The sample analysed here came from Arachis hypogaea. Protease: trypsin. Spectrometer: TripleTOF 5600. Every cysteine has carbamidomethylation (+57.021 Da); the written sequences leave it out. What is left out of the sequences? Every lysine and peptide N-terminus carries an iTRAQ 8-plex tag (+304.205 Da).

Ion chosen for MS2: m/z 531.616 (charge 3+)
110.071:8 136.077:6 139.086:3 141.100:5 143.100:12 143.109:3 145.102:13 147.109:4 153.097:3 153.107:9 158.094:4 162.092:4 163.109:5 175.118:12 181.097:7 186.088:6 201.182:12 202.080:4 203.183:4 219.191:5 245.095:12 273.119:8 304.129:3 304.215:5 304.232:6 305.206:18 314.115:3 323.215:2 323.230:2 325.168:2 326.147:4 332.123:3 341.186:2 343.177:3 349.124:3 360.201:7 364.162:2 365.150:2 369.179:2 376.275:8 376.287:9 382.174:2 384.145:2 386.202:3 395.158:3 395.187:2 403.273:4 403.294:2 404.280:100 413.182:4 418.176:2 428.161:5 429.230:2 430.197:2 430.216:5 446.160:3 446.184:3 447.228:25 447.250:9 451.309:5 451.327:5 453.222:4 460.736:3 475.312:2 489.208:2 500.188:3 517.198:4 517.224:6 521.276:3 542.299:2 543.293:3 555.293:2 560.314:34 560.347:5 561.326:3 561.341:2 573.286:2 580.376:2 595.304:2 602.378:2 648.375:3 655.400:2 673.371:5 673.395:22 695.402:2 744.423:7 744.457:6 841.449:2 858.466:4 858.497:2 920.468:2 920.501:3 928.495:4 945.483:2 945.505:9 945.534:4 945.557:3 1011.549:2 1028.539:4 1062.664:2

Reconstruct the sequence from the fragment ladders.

From precursor m/z 531.616 and charge 3+, the neutral mass comes to 1591.826 Da.

y ions, from the C-terminus, starting at water plus a proton (19.018):
y1 175.118: +156.100 = R
y3 360.201: +185.083 = a gap that fits A + N, or G + Q (order open)
y4 447.228: +87.027 = S
y5 560.314: +113.086 = L/I
y6 673.395: +113.081 = L/I
y7 744.423: +71.028 = A
y8 858.466: +114.043 = N
y9 945.505: +87.039 = S
The gap from the last y ion to the whole peptide (MH+) is 647.33, which corresponds to a gap, not read here

The b-ion series, read from the N-terminus, with a start of 1.007 (one proton):
b1 404.280: +403.273 = V with the terminal +304.21
b3 648.375: +244.095 = a gap that fits M(+15.99) + P (order open)
b? 920.468: +272.093 = a gap, not read here

Sequence with mass gaps: V<244.095>SNALLS<185.083>R. Leu and Ile weigh the same, so both are written L.

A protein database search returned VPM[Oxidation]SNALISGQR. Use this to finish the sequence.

PM[Oxidation] weighs 244.088, for the gap of 244.095.
GQ weighs 185.080, for the gap of 185.083.
Total: 1591.866 Da calculated, 1591.826 Da from the precursor.

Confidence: 0.99
Fragment ions:
y1-NH3 158.094
y1 175.118
NA internal 186.088
SN internal 202.080
PM[Oxidation] internal 245.095
SNA internal 273.119
y3-NH3 343.177
y3 360.201
a1 376.287
SNAL internal 386.202
b1 404.280
y4-NH3 430.197
y4 447.228
y5-H2O 542.299
y5-NH3 543.293
y5 560.314
y11++ 595.304
b3 648.375
y6-H2O 655.400
y6 673.395
y7 744.423
y8-NH3 841.449
y8 858.466
b6 920.468
y9-NH3 928.495
y9 945.505
y10-CH4SO 1028.539